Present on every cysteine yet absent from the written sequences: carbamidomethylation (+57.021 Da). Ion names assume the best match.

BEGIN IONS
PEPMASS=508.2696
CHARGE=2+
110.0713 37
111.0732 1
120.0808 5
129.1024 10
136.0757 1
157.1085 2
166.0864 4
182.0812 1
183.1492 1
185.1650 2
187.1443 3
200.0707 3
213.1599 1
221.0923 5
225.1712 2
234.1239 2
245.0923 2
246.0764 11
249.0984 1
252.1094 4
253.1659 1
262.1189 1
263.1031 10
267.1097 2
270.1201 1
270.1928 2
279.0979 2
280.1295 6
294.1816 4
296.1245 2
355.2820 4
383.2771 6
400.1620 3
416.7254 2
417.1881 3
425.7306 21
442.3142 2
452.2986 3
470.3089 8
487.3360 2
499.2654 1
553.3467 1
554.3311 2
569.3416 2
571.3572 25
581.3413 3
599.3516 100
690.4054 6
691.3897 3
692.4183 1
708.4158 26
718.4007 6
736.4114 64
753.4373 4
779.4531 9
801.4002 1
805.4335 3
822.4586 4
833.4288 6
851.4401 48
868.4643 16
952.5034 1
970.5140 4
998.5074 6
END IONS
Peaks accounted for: 166.0864 is y(1); 280.1295 is y(2); 417.1881 is y(3); 270.1928 is b(2); 383.2771 is b(3); 470.3089 is b(4); 599.3516 is b(5); 736.4114 is b(6); 425.7306 is b(7)^2; 262.1189 is y(2)-H2O; 263.1031 is y(2)-NH3; 400.1620 is y(3)-NH3; 253.1659 is b(2)-NH3; 452.2986 is b(4)-H2O; 581.3413 is b(5)-H2O; 718.4007 is b(6)-H2O; 833.4288 is b(7)-NH3; 416.7254 is b(7)-H2O^2; 355.2820 is a(3); 442.3142 is a(4); 571.3572 is a(5); 708.4158 is a(6); 499.2654 is parent-H2O^2; 249.0984 is internal EH-H2O; 252.1094 is internal HN; 267.1097 is internal EH; 110.0713 is H immonium; 120.0808 is F immonium; 111.0732 is H immonium M+1
Assignment: RLISEHNF (0.99)
Elemental formula: C45H70N14O13; Cleavages seen: 6 of 7; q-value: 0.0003; Protein match: Uncharacterized protein T20B12.3 (T20B12.3, P41843); Protein positions: 256-263; Order taken from the database: R1-L2

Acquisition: Sample from Caenorhabditis elegans. The sample: strain: syp-4::ha(ie29); gfp::cosa-1(meIs8); genotype: HA-tagged SYP-4, GFP-tagged COSA-1; material: meiotic nuclei from germline; time: young adult (48 hours after L1); medium: peptone-enriched nematode growth medium with E. coli OP50; treatment: bait: anti-HA antibody (SYP-4::HA); extract: anti-HA immunoprecipitation, in-gel digestion. Cleaved with chymotrypsin.